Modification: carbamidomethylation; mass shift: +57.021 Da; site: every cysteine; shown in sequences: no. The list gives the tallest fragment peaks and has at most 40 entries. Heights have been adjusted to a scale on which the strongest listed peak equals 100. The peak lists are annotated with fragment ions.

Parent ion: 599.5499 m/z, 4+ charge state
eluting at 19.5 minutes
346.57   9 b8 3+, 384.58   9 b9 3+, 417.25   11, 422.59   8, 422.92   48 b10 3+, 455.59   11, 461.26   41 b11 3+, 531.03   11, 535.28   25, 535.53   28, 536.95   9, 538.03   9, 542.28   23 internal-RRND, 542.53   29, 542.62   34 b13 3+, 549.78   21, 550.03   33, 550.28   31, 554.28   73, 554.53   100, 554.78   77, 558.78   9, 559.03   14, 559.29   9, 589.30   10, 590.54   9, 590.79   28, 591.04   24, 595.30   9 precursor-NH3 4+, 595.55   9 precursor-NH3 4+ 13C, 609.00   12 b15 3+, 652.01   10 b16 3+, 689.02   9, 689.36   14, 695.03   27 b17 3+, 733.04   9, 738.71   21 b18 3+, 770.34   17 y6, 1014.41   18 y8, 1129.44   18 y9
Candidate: RIVISRRRNDDEDAKEEMY [99%]
Modified residues: none | Precursor mass error: -0.2 ppm | Neutral mass: 2394.170 Da | Residues the ladder does not order: R1-R8, E12-D13, A14-K15

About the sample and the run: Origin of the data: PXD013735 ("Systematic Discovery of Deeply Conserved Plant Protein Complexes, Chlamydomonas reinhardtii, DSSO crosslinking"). Sample from Chlamydomonas reinhardtii. Sample details: run type: fraction series; strain: UTEX 90; material: whole-cell native extract; treatment: DSSO crosslinking (0.5 mM, 1 hour); extract: size exclusion chromatography fraction of native extract; fraction: SEC fraction 15. Enzymatic digestion was performed using chymotrypsin. Run on Orbitrap Fusion Lumos, fragmented with CID.